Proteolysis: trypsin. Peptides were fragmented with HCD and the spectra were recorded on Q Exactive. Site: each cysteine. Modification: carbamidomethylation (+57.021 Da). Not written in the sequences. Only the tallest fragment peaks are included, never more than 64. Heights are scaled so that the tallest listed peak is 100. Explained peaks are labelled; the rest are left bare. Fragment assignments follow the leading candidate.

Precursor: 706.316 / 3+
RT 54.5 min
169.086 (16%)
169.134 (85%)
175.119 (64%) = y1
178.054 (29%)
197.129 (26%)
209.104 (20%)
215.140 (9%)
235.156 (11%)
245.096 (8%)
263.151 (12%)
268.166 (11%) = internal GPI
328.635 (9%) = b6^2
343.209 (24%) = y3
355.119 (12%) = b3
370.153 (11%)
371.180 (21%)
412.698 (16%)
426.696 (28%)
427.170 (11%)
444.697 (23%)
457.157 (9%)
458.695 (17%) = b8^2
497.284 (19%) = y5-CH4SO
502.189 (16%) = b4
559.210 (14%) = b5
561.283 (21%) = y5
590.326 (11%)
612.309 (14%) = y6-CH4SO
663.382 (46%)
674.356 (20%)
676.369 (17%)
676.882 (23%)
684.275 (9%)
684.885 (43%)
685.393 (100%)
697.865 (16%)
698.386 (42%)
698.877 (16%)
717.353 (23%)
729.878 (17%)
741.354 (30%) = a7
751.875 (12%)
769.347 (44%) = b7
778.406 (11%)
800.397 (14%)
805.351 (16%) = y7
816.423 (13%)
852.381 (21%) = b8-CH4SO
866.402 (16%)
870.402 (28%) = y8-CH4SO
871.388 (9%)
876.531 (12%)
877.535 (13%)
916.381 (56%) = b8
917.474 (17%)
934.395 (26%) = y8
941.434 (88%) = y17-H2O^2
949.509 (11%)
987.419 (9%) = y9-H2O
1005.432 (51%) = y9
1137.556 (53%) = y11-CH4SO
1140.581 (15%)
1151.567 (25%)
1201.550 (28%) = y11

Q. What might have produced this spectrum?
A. GCHFGPIM[Oxidation]PVAEEDAM[Oxidation]PAR - 0.99

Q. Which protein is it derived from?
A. Fructose-1,6-bisphosphate aldolase/phosphatase (fbp, A0A2L1C9W3), residues 267 to 285.

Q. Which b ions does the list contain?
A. b3, b4, b5, b6, b7 and b8.